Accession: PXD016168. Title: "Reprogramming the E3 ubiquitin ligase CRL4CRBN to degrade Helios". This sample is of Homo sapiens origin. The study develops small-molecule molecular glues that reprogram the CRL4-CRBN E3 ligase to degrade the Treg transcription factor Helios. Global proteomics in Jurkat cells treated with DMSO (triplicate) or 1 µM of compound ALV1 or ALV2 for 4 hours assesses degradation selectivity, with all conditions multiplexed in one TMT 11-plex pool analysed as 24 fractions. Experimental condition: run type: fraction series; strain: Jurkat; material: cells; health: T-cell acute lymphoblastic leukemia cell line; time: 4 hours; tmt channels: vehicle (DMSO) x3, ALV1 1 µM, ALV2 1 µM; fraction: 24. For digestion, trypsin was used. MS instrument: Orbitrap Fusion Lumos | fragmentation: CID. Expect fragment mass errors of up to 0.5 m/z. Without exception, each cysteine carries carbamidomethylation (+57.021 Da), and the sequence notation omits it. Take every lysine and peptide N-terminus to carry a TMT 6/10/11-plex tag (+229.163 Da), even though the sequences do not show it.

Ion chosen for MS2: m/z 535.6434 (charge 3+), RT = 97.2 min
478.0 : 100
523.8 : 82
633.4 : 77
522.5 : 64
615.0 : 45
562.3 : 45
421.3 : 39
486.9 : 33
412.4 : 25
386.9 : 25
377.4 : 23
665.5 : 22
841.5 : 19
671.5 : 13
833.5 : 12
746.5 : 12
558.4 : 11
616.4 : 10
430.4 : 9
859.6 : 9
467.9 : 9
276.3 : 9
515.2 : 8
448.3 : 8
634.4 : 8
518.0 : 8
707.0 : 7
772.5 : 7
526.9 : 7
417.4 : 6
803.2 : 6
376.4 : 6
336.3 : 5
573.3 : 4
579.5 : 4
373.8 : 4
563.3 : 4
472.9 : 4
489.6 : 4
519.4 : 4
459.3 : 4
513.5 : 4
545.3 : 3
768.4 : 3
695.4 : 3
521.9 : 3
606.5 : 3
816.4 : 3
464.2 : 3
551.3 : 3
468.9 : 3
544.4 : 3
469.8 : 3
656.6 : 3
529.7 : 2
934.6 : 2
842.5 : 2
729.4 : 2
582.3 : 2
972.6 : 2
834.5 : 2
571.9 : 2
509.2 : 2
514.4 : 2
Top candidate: SLQITSIANATTR (confident, 99%)
PTMs: only the fixed ones
Error: -0.8 ppm
Matched intensity: 74%
Cleavages seen: 9 of 12
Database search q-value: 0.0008
Protein: Hydroxyacyl-coenzyme A dehydrogenase, mitochondrial (HADH, Q16836)
Protein positions: 150-162
Neutral mass: 1603.908 Da
Order not shown by the fragments: S1-Q3, T12-R13
Matched peaks:
* 276.3 = y2
* 373.8 = y7++
* 377.4 = y3
* 412.4 = b2-H2O
* 417.4 = y8++
* 421.3 = b6-H2O++
* 430.4 = b2 or b6++
* 448.3 = y4
* 467.9 = y9++
* 478.0 = b7-H2O++
* 486.9 = b7++
* 522.5 = b8++
* 544.4 = y5-H2O
* 545.3 = y5-NH3
* 558.4 = b3
* 562.3 = y5
* 563.3 = y5 M+1
* 615.0 = b10++
* 616.4 = y6-NH3
* 633.4 = y6
* 634.4 = y6 M+1
* 665.5 = b11++
* 671.5 = b4
* 729.4 = y7-NH3
* 746.5 = y7
* 772.5 = b5
* 816.4 = y8-NH3
* 833.5 = y8
* 834.5 = y8 M+1
* 841.5 = b6-H2O
* 859.6 = b6
* 934.6 = y9
* 972.6 = b7